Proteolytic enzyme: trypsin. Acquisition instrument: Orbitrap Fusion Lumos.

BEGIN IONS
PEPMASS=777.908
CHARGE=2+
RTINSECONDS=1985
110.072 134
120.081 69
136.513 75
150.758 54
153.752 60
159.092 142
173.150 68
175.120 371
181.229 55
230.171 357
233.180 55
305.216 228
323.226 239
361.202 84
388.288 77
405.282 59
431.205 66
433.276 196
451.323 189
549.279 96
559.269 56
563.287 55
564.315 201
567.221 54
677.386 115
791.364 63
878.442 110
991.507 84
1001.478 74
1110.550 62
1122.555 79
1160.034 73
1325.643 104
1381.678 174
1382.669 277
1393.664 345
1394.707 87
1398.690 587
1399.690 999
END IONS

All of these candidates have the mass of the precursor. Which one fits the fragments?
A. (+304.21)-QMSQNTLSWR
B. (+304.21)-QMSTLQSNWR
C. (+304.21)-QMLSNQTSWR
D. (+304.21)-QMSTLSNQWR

(+304.21)-QMLSNQTSWR, candidate C.

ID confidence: very high
Matched peaks:
y1	175.120
y2	361.202
y4	549.279
y6	791.364
y8	991.507
y9	1122.555
b1	433.276
b2	564.315
b3	677.386
y3-NH3	431.205
a1	405.282
immonium W	159.092
whole tag	305.216